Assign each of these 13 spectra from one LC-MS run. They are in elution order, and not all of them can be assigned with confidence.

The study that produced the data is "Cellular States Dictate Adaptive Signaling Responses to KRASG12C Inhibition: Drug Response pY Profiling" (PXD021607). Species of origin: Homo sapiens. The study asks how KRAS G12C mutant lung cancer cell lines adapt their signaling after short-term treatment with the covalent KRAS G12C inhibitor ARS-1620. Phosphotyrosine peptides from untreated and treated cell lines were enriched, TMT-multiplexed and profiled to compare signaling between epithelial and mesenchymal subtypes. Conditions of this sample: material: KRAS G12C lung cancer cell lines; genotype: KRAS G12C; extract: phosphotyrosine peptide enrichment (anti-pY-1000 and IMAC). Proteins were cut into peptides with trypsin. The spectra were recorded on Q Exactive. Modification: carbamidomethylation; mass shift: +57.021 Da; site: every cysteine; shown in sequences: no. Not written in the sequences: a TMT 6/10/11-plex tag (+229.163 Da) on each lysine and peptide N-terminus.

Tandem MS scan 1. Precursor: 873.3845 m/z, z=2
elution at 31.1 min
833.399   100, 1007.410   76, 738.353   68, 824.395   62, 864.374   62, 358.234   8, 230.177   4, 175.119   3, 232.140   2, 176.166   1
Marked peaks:
* 175.119 = y1
* 232.140 = y2
* 738.353 = y6
* 864.374 = precursor-NH3++
* 1007.410 = b6
Candidates: {"QY[Phospho]AGYDYSQQGR as its M+1 isotope": 0.75, "QYAGY[Phospho]DYSQQGR as its M+1 isotope": 0.15}
Same sequence; the site is what is uncertain.

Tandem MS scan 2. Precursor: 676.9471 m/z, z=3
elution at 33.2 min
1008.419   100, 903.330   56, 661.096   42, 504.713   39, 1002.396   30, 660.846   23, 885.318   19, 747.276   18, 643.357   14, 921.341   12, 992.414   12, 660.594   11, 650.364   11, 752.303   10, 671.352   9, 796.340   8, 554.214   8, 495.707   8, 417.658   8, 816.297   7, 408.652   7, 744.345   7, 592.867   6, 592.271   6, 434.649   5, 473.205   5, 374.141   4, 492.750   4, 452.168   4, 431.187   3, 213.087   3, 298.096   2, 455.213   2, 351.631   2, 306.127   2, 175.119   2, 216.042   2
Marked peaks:
* 213.087 = internal PD
* 216.042 = immonium Y(ph)
* 298.096 = internal HC
* 455.213 = internal PDLE
* 473.205 = b1
* 495.707 = y8-H2O++
* 504.713 = y8++
* 554.214 = y4
* 592.271 = internal PDLEH
* 747.276 = b3
* 752.303 = internal PDLEHC
* 796.340 = y6
* 816.297 = b4-H2O
* 903.330 = b5-H2O
* 921.341 = b5
* 1002.396 = b6-H2O
* 1008.419 = y8
Candidates: {"Y[Phospho]CNSSVPDLEHCHT as its M+1 isotope": 0.90}

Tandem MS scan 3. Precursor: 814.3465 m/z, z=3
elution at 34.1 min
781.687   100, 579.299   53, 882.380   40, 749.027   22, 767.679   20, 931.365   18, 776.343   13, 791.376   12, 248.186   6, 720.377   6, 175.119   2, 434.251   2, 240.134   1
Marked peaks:
* 175.119 = y1
* 579.299 = b3
* 720.377 = y5
* 776.343 = y11-H3PO4++
* 791.376 = b5
* 882.380 = y13-H3PO4++
* 931.365 = y13++
Candidates: {"AYDPDY[Phospho]ERAYS[Phospho]PEYRR as its M+1 isotope": 0.45, "AYDPDYERAY[Phospho]S[Phospho]PEYRR as its M+1 isotope": 0.30, "AYDPDYERAYS[Phospho]PEY[Phospho]RR as its M+1 isotope": 0.05}
Same sequence; the site is what is uncertain.

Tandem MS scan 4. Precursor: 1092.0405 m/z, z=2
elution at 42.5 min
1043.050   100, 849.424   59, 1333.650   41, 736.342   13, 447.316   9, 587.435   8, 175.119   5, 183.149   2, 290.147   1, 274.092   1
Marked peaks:
* 175.119 = y1
* 290.147 = y2
* 587.435 = b1
* 736.342 = y5
* 849.424 = y6
* 1333.650 = b7
Candidates: {"KTEGTY[Phospho]DLPYWDR as its M+1 isotope": 0.80, "KT[Phospho]EGTYDLPYWDR as its M+1 isotope": 0.05}
Same sequence; the site is what is uncertain.

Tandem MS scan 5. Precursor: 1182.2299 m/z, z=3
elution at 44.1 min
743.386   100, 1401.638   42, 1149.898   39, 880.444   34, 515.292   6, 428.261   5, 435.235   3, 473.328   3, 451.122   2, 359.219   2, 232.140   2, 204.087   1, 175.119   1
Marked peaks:
* 175.119 = y1
* 232.140 = y2
* 428.261 = y4
* 515.292 = y5
* 743.386 = y7
* 880.444 = y8
Candidates: {"ERPISMINEASNYNVTSDY[Phospho]AVHPMSPVGR as its M+1 isotope": 0.30, "ERPISMINEASNY[Phospho]NVTSDYAVHPMSPVGR as its M+1 isotope": 0.25, "ERPIS[Phospho]MINEASNYNVTSDYAVHPMSPVGR as its M+1 isotope": 0.10, "ERPISMINEASNYNVTS[Phospho]DYAVHPMSPVGR as its M+1 isotope": 0.05}
Same sequence; the site is what is uncertain.

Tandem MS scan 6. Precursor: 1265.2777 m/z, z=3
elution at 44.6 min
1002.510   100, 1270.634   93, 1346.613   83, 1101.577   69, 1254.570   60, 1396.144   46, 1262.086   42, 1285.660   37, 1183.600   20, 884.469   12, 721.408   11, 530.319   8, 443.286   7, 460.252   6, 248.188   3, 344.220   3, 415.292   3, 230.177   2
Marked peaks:
* 415.292 = a2
* 443.286 = b2
* 530.319 = b3
* 721.408 = y5
* 884.469 = y6
* 1002.510 = b8
* 1101.577 = b9
* 1183.600 = y9
* 1254.570 = y20++
* 1262.086 = b21++
* 1270.634 = y10
* 1285.660 = b11
* 1346.613 = y22++
* 1396.144 = y23++
Candidates: {"NVSAGTQDVPSPPSDY[Phospho]VERVDSPMAYSSNGK as its M+1 isotope": 0.90}

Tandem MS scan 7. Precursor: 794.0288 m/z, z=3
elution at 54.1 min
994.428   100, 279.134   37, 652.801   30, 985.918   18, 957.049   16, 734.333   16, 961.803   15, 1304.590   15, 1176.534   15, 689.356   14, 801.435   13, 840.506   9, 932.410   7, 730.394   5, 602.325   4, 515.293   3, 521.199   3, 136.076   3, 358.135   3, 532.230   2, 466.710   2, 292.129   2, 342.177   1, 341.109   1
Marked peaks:
* 136.076 = immonium Y
* 279.134 = y2
* 292.129 = internal QY
* 358.135 = internal QND
* 466.710 = b5++
* 521.199 = internal YQND
* 532.230 = b6++
* 652.801 = b8++
* 734.333 = b9++
* 932.410 = b5
* 985.918 = b13-NH3++
* 994.428 = b13++
* 1176.534 = b7
* 1304.590 = b8
Candidates: {"SRTY[Phospho]DMIQYYQNDIPY as its M+1 isotope": 0.85}

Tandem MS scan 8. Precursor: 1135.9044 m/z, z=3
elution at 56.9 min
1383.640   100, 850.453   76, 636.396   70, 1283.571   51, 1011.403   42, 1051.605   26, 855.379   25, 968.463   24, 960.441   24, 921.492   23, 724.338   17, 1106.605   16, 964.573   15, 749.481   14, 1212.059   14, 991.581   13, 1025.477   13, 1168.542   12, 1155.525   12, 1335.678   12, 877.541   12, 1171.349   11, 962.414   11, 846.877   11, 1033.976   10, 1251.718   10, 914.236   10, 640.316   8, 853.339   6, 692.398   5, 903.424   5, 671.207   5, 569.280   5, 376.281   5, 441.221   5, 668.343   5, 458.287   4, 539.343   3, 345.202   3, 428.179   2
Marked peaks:
* 345.202 = b1
* 376.281 = y1
* 458.287 = b2
* 539.343 = y2
* 636.396 = y3
* 668.343 = b10++
* 692.398 = b4
* 749.481 = y4
* 846.877 = b12++
* 877.541 = y6
* 903.424 = b13++
* 960.441 = b14++
* 964.573 = y7
* 991.581 = b7
* 1025.477 = b15-NH3++
* 1033.976 = b15++
* 1051.605 = y8
* 1106.605 = b8
* 1168.542 = b18-H2O++
* 1212.059 = b19-H2O++
* 1251.718 = y10
* 1335.678 = b10
Candidates: {"DLPHSVIDNDNY[Phospho]LNFSSLSSGALPYK as its M+1 isotope": 0.99}

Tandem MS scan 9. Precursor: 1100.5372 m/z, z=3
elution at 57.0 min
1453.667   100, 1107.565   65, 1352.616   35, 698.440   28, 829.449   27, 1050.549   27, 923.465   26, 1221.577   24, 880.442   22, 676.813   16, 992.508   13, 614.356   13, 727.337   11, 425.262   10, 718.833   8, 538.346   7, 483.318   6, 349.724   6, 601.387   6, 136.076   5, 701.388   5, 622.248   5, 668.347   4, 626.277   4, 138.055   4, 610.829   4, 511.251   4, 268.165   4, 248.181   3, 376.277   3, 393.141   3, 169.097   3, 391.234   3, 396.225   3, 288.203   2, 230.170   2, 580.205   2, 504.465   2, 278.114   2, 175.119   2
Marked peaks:
* 136.076 = immonium Y
* 169.097 = internal PA
* 175.119 = y1
* 230.170 = intact tag
* 268.165 = internal PAV
* 288.203 = y2
* 393.141 = internal YDN
* 396.225 = internal PAVQ
* 425.262 = y3
* 483.318 = b3
* 511.251 = internal PAVQD
* 538.346 = y4
* 610.829 = y10++
* 614.356 = b4
* 626.277 = internal PAVQDD
* 668.347 = y11++
* 701.388 = b5
* 829.449 = b6
* 880.442 = y6
* 923.465 = y16++
* 992.508 = b7
* 1050.549 = y8
* 1107.565 = y9
* 1221.577 = b9
* 1352.616 = b10
* 1453.667 = b11
Candidates: {"GPVMSQYDNMTPAVQDDLGGIY[Phospho]VIHLR as its M+1 isotope": 0.99}

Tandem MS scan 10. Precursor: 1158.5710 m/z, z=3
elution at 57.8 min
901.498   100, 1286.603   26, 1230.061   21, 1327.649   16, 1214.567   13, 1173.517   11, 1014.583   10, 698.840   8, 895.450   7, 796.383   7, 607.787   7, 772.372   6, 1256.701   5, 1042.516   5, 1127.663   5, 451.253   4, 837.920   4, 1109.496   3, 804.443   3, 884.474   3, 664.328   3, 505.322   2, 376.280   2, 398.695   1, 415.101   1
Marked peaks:
* 376.280 = y1
* 398.695 = b5++
* 415.101 = internal GNY[Phospho]
* 451.253 = y6++
* 505.322 = y2
* 607.787 = b9++
* 664.328 = b10++
* 698.840 = b11-H2O++
* 772.372 = b12-H2O++
* 796.383 = b5
* 804.443 = y5
* 837.920 = b13++
* 884.474 = y6-NH3
* 895.450 = b6
* 901.498 = y6
* 1014.583 = y7
* 1042.516 = b7
* 1127.663 = y8
* 1173.517 = b18++
* 1214.567 = b9
* 1230.061 = b19++
* 1256.701 = y9
* 1286.603 = b20++
* 1327.649 = b10
Candidates: {"EGQHDVFGDISFLQGNY[Phospho]ELLPGNQEK as its M+1 isotope": 0.60, "EGQHDVFGDIS[Phospho]FLQGNYELLPGNQEK as its M+1 isotope": 0.40}
Same sequence; the site is what is uncertain.

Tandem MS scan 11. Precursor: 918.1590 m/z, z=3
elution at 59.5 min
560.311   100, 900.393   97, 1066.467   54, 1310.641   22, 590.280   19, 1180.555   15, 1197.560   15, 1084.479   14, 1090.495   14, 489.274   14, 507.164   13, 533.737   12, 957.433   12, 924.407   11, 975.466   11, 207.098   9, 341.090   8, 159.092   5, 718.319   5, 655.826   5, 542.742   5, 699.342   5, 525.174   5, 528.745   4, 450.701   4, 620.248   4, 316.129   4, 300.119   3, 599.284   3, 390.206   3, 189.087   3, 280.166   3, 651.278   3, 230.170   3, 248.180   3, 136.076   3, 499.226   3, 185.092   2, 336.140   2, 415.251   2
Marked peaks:
* 230.170 = intact tag
* 1180.555 = b14-NH3++
Candidates: {"THTGEKPCECSKCNK": 0.20, "ISSM[Oxidation]ERGLRDLEEEIQ[Deamidated]MLK": 0.15, "ISSMERGLRDLEEEIQM[Oxidation]LK as its M+1 isotope": 0.10, "ISSM[Oxidation]ERGLRDLEEEIQMLK as its M+1 isotope": 0.05}

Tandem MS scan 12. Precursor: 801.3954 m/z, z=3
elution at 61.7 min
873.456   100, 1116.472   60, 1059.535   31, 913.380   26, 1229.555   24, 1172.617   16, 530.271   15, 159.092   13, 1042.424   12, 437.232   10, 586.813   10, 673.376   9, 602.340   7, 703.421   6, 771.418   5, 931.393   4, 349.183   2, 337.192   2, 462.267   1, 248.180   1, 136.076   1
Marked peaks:
* 136.076 = immonium Y
* 159.092 = immonium W
* 349.183 = y3
* 462.267 = y4
* 602.340 = b4
* 673.376 = b5
* 873.456 = b7
* 913.380 = y7-H2O
* 931.393 = y7
* 1042.424 = y8-NH3
* 1059.535 = b8
* 1116.472 = y9
* 1172.617 = b9
* 1229.555 = y10
Candidates: {"DASVAEAWLLGQEPY[Phospho]LSSR as its M+1 isotope": 0.99}

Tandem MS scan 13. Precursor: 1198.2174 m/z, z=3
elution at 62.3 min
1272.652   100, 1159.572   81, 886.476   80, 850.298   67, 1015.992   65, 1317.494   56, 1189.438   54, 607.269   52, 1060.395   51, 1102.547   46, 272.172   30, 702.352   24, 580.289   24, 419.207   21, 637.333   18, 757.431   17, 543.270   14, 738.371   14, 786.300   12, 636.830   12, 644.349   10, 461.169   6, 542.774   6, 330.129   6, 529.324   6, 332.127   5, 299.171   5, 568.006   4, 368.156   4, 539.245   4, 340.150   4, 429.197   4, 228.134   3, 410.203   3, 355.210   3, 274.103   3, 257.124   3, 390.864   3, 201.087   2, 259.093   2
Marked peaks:
* 201.087 = internal AE
* 228.134 = internal VQ
* 257.124 = internal QQ
* 259.093 = internal EE
* 272.172 = y2
* 274.103 = internal SEG
* 299.171 = internal VQA
* 330.129 = internal AEE
* 332.127 = internal MAE
* 355.210 = y3-CH4SO
* 419.207 = y3
* 429.197 = internal AEDL
* 461.169 = internal MAEE
* 529.324 = b3
* 543.270 = y5-CH4SO
* 607.269 = y5
* 644.349 = b4
* 757.431 = b5
* 786.300 = y6-CH4SO
* 850.298 = y6
* 886.476 = b6
* 1060.395 = y8-H2O
* 1102.547 = b8
* 1159.572 = b9
* 1189.438 = y9-NH3
* 1272.652 = b10
* 1317.494 = y10-NH3
Candidates: {"VAEDLESEGLMAEEVQAVQQQEVY[Phospho]GMM[Oxidation]PR as its M+1 isotope": 0.85}